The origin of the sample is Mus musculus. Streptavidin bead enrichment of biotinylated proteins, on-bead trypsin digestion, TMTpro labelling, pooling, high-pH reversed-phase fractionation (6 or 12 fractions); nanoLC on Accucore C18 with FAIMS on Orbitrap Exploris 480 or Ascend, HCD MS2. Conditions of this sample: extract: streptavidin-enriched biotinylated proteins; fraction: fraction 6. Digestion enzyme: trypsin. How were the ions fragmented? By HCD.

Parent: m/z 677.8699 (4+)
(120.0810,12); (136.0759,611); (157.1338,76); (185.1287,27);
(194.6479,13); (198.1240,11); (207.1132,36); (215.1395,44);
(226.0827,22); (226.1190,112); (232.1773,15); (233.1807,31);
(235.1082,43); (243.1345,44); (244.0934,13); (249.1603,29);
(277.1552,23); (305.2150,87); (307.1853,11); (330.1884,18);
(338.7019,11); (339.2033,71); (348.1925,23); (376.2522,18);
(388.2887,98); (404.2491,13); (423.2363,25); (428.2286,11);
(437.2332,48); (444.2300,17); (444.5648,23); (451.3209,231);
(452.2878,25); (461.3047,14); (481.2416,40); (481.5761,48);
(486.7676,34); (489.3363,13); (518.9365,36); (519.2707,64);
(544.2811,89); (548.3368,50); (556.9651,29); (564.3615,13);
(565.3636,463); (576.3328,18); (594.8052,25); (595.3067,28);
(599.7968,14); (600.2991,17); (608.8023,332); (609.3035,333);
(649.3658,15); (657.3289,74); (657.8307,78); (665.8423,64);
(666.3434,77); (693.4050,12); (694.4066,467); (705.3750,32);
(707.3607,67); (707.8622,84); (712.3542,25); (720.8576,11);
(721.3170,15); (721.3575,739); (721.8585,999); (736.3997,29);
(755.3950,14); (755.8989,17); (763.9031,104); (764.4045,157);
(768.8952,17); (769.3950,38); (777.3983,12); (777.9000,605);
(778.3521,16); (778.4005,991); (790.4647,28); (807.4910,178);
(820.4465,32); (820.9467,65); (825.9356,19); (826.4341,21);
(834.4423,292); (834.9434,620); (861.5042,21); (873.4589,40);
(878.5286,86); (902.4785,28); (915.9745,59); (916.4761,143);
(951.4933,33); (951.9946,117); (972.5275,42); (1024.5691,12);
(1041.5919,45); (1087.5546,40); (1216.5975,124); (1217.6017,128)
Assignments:
y1: 451.32
y2: 565.36
y3: 694.41
y4: 807.49
y4^2+: 404.25
y5: 878.53
y6: 1041.59
b1: 376.25
b2: 489.34
b3: 649.37
b4: 736.40
b5: 873.46
b5^2+: 437.23
b6: 972.53
b6^2+: 486.77
b7: 1087.55
b7^2+: 544.28
b8: 1216.60
b8^2+: 608.80
b9^2+: 657.33
b10^2+: 721.36
b11^2+: 777.90
b12^2+: 834.44
b13^2+: 915.97
b14^2+: 951.49
y2-NH3: 548.34
y3-H2O^2+: 338.70
y4-NH3: 790.46
y5-NH3: 861.50
y6-NH3: 1024.57
b5-H2O^2+: 428.23
b8-H2O^2+: 599.80
b10-H2O^2+: 712.35
b11-H2O^2+: 768.90
b12-NH3^2+: 825.94
internal AI-CO: 157.13
internal AI: 185.13
internal PQ-CO: 198.12
internal YA-CO: 207.11
internal IE-CO: 215.14
internal EN-H2O: 226.08
internal PQ: 226.12
internal YA: 235.11
internal IE: 243.13
internal EN: 244.09
internal LY-CO: 249.16
internal LY: 277.16
internal PQL: 339.20
internal LYA: 348.19
internal PQLL: 452.29
Y immonium: 136.08
whole tag: 305.22
b8-H2O^2+ isotope: 600.30
b8^2+ isotope: 609.30
b9^2+ isotope: 657.83
b10^2+ isotope: 721.86
b11^2+ isotope: 778.40
b12-NH3^2+ isotope: 826.43
b8 isotope: 1217.60
Match: [TMTpro]-ALC[Carbamidomethyl]SHVDEPQLLYAIENK[TMTpro], probability 99%
Error: +0.2 ppm | Source protein: Ryanodine receptor 2 (Ryr2, E9Q401) | Residues: 1676-1693